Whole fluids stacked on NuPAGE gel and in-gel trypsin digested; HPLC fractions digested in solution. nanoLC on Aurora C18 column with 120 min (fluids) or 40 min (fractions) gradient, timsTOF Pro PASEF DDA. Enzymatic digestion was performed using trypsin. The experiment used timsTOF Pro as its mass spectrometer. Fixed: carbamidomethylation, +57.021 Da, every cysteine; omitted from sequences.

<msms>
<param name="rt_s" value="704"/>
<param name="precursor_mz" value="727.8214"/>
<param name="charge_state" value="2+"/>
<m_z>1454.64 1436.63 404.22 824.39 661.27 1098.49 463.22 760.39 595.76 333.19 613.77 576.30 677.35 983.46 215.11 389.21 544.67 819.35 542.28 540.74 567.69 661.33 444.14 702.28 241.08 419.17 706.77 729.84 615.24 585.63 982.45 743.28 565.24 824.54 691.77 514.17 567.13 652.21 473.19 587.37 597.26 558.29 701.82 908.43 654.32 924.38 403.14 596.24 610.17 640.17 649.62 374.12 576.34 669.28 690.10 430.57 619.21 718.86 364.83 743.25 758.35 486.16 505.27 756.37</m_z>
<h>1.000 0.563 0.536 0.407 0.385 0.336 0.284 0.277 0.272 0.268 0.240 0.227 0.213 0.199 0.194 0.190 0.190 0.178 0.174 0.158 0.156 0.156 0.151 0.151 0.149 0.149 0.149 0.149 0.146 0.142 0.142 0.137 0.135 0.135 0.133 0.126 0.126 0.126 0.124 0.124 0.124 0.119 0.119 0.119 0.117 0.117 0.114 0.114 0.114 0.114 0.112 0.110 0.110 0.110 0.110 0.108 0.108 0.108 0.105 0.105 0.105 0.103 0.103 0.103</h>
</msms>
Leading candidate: VEEDGTM(+15.99)TATATGR
Assignment confidence: 99%
Formula: C56H95N17O26S
Calculated mass: 1453.6355 Da
Intensity explained: 39%
Backbone bonds with an ion: 9 of 13
Neutral mass: 1453.628 Da
What each peak is:
- 333.19: y3
- 404.22: y4
- 505.27: y5
- 576.30: y6
- 677.35: y7
- 824.39: y8
- 463.22: y9^2
- 982.45: y10
- 613.77: y12^2
- 473.19: b4
- 215.11: y2-17
- 558.29: y6-18
- 760.39: y8-64
- 540.74: y11-17^2
- 669.28: y13-18^2
- 1454.64: prec
- 374.12: int EED
- 403.14: int EDGT